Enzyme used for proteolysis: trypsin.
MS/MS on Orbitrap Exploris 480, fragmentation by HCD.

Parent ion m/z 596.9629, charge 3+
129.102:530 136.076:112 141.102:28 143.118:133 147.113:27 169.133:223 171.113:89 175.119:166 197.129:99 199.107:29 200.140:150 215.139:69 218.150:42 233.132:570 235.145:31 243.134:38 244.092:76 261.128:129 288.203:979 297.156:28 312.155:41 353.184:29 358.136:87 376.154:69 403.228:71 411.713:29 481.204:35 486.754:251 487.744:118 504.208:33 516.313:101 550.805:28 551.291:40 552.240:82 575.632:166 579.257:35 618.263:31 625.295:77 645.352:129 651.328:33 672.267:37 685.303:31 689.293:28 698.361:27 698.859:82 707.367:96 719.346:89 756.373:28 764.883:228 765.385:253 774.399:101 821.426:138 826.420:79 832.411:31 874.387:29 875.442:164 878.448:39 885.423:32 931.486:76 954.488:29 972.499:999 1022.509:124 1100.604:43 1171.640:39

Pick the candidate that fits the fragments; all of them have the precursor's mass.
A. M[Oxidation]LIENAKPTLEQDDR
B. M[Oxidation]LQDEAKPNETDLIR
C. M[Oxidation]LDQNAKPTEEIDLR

Answer: C
Match counts for b and y ions: 5 for A, 7 for B and 20 for C.

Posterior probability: 99%
Annotated peaks:
mz,ion
171.113,internal PT-28
175.119,y1
197.129,b2-64
199.107,internal PT
200.140,internal AK
215.139,internal EI-28
233.132,a2
243.134,internal EI
244.092,internal DQ
261.128,b2
288.203,y2
312.155,b3-64
358.136,internal DQN
376.154,b3
403.228,y3
486.754,y8(2+)
504.208,b4
516.313,y4
550.805,y9(2+)
575.632,precursor-64(3+)
618.263,b5
625.295,b6-64
645.352,y5
672.267,b6-17
685.303,internal PTEEID
689.293,b6
698.361,y12-18(2+)
698.859,y12-17(2+)
707.367,y12(2+)
756.373,y13-17(2+)
764.883,y13(2+)
765.385,y13(2+) M+1
774.399,y6
821.426,y14(2+)
875.442,y7
954.488,y8-18
972.499,y8
1100.604,y9
1171.640,y10